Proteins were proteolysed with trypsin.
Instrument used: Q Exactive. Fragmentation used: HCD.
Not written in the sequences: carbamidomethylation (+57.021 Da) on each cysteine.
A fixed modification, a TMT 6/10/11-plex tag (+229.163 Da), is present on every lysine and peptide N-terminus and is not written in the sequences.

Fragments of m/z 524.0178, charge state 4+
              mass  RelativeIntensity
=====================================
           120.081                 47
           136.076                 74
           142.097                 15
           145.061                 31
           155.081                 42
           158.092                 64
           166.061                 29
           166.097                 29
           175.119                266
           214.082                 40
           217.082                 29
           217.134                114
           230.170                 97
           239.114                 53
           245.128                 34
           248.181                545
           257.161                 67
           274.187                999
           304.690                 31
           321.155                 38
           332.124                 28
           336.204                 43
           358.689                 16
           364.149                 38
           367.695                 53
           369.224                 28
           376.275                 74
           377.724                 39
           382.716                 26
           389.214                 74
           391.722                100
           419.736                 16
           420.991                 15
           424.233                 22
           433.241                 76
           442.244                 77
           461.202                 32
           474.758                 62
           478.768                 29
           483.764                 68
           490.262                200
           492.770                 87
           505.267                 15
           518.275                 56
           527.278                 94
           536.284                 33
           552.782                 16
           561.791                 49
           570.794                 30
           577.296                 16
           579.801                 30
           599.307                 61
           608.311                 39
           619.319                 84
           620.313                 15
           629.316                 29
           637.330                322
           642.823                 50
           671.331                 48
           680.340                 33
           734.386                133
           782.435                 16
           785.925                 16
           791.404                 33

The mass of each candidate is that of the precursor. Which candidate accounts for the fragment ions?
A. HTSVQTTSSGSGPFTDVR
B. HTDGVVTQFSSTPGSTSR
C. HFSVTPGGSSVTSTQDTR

Option A. Matched b and y ions per candidate: 16 for A, 2 for B and 1 for C.

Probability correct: 99%
Peak identities: 120.081 immonium F, 145.061 internal SG, 155.081 internal GP, 158.092 y1-NH3, 175.119 y1, 217.082 internal TD, 217.134 internal PF-CO, 230.170 whole tag, 245.128 internal PF, 257.161 y2-NH3, 274.187 y2, 358.689 y6-H2O^2+, 364.149 internal FTD, 367.695 y6^2+, 382.716 b5-H2O^2+, 389.214 y3, 391.722 b5^2+, 433.241 b6-H2O^2+, 442.244 b6^2+, 461.202 internal PFTD, 483.764 b7-H2O^2+, 490.262 y4, 492.770 b7^2+, 527.278 b8-H2O^2+, 536.284 b8^2+, 570.794 b9-H2O^2+, 579.801 b9^2+, 599.307 b10-H2O^2+, 608.311 b10^2+, 619.319 y5-H2O, 637.330 y5, 642.823 b11-H2O^2+, 671.331 b12-H2O^2+, 680.340 b12^2+, 734.386 y6, 782.435 b5, 791.404 y7